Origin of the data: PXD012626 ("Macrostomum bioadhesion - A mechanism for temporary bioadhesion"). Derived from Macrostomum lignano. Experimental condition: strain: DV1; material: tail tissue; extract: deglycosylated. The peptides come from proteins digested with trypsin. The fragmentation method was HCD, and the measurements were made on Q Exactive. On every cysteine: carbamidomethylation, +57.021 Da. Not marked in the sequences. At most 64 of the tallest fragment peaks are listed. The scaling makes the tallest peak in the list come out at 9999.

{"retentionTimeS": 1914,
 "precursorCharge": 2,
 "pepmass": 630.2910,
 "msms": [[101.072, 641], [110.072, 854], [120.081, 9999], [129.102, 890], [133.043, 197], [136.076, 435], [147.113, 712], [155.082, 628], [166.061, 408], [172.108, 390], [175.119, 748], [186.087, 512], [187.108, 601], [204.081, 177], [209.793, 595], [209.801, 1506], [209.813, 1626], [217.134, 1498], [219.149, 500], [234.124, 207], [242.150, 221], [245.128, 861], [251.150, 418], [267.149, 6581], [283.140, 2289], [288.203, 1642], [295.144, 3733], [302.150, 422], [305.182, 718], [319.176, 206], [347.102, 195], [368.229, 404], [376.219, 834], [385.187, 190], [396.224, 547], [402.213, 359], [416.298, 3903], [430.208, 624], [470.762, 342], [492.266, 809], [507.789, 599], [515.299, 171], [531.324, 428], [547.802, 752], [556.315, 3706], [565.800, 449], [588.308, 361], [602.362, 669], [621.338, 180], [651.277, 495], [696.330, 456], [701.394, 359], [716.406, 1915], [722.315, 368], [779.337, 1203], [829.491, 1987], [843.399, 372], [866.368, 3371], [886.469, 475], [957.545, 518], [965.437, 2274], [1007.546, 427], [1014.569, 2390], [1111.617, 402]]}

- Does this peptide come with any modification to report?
  No modification to report.

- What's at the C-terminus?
  Lysine (K)

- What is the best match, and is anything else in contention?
  FFVSGACDASAK
Confidence: secure, 99%

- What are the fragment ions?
  120.081 imm(F), 267.149 a2, 295.144 b2, 866.368 y9, 965.437 y10, 779.337 y8, 129.102 y1-H2O, 376.219 y4, 305.182 y3, 147.113 y1, 187.108 VS internal, 651.277 y6, 722.315 y7, 133.043 imm(C(cam)), 347.102 ACD internal
Another precursor seems to contribute: FPGQLNADLRK, 2+, precursor 629.85. Ions: 245.128 b2, 302.150 b3, 416.298 y3, 430.208 b4, 531.324 y4, 602.362 y5, 716.406 y6, 829.491 y7, 843.399 b8, 957.545 y8, 1014.569 y9, 1111.617 y10